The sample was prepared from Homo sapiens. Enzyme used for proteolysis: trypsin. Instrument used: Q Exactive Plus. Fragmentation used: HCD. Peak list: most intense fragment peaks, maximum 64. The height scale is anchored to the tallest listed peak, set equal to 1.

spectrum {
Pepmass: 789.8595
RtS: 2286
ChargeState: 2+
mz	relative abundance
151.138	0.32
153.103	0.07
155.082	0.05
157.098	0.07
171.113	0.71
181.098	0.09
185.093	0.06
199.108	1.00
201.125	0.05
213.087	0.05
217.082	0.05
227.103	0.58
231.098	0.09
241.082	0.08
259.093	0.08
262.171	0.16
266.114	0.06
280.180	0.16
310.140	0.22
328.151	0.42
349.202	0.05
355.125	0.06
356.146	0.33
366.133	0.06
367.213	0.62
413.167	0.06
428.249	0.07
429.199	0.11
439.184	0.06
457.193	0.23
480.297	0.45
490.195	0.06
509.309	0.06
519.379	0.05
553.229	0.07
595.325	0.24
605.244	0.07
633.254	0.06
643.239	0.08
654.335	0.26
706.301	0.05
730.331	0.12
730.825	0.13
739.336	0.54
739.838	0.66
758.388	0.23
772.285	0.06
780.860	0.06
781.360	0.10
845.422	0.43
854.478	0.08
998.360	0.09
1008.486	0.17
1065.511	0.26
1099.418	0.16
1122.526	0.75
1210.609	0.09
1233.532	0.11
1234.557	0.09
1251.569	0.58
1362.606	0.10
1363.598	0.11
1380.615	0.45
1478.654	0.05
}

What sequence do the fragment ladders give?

Charge 2+ and m/z 789.8595 put the neutral mass of the precursor at 1577.704 Da.

y fragments, read from the C-terminus, starting with one water and one proton (19.018):
y1 151.138: +132.120 = K(+4.03)
y2 280.180: +129.042 = E
y3 367.213: +87.033 = S
y4 480.297: +113.084 = L/I
y5 595.325: +115.028 = D
y6 758.388: +163.063 = Y
y7 845.422: +87.034 = S
y8 1008.486: +163.064 = Y
y9 1065.511: +57.025 = G
y10 1122.526: +57.015 = G
y11 1251.569: +129.043 = E
y12 1380.615: +129.046 = E
Remainder from the last y ion to MH+: 198.10 = a gap consistent with P + T

b ions: N-terminus first, starting mass one proton (1.007):
b2 199.108: +198.101 = a gap consistent with P + T
b3 328.151: +129.043 = E
b4 457.193: +129.042 = E
b? 1099.418: +642.225 = an open gap

Reading, N- to C-terminus: [gap 198.101]EEGGYSYDLSEK[Label:2H(4)] (unresolved stretches are given as masses). L stands for leucine or isoleucine, which have the same mass.

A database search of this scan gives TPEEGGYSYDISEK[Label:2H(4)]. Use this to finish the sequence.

TP weighs 198.100, for the gap of 198.101.
Calculated mass 1577.704 Da; observed 1577.704 Da.

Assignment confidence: 0.99
What each peak is:
y1: 151.138
y2: 280.180
y3: 367.213
y4: 480.297
y5: 595.325
y6: 758.388
y7: 845.422
y8: 1008.486
y9: 1065.511
y10: 1122.526
y11: 1251.569
y12: 1380.615
y13^2+: 739.336
b2: 199.108
b3: 328.151
b4: 457.193
b10: 1099.418
y2-H2O: 262.171
y3-H2O: 349.202
y12-H2O: 1362.606
y13-H2O^2+: 730.331
y13-NH3^2+: 730.825
b2-H2O: 181.098
b3-H2O: 310.140
b4-H2O: 439.184
b6-H2O: 553.229
a2: 171.113
a4: 429.199
parent-H2O^2+: 780.860
internal-IS: 201.125
internal-SE: 217.082
internal-PE: 227.103
internal-EE-CO: 231.098
internal-EE-H2O: 241.082
internal-EE: 259.093
internal-PEE: 356.146
internal-SYD: 366.133
internal-PEEG: 413.167
internal-PEEGGY: 633.254
y13^2+ M+1: 739.838
parent-H2O^2+ M+1: 781.360
y12-H2O M+1: 1363.598